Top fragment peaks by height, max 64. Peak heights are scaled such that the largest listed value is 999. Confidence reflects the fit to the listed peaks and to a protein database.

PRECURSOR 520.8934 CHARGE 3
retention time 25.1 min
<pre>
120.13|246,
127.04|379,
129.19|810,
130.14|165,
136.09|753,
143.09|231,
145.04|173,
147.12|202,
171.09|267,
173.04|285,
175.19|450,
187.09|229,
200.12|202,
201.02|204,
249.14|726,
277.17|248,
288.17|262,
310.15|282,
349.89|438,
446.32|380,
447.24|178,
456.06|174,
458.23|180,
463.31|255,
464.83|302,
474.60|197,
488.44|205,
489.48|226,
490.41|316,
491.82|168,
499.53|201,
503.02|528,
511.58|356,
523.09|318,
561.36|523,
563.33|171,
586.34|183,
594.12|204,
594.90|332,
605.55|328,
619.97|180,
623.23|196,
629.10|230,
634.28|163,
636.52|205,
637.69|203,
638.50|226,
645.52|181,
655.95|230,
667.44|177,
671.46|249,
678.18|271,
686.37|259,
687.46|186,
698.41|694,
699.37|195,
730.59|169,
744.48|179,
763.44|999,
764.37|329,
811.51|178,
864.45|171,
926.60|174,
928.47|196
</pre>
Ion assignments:
175.19 y1
446.32 y4
561.36 y5
698.41 y6
349.89 y6²⁺
811.51 y7
463.31 y8²⁺
173.04 b2
491.82 b9-H2O²⁺
145.04 a2
594.12 b11²⁺ or y10²⁺
120.13 imm. F
699.37 y6+i
Putative peptide: GDNSFDNLHDAAER
Conf.: almost certain
Modifications: none
Theoretical neutral mass: 1559.6601 Da
Share of listed intensity explained: 23%
Cleavages seen: 7 of 13
Protein match: Uncharacterized protein (A0A913Y531)
Residues: 476-489
Protein's organism: Exaiptasia diaphana
Order not shown by the fragments: G1-D2, N3-D6, A11-E13

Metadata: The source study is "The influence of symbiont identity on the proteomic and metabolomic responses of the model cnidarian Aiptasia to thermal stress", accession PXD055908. Sample: Exaiptasia diaphana. The sample: material: host tissue fraction (symbionts removed). The sample was digested using trypsin. Setup: Orbitrap Fusion Lumos, HCD. Fragments were measured at unit resolution, so match them within 0.5 m/z.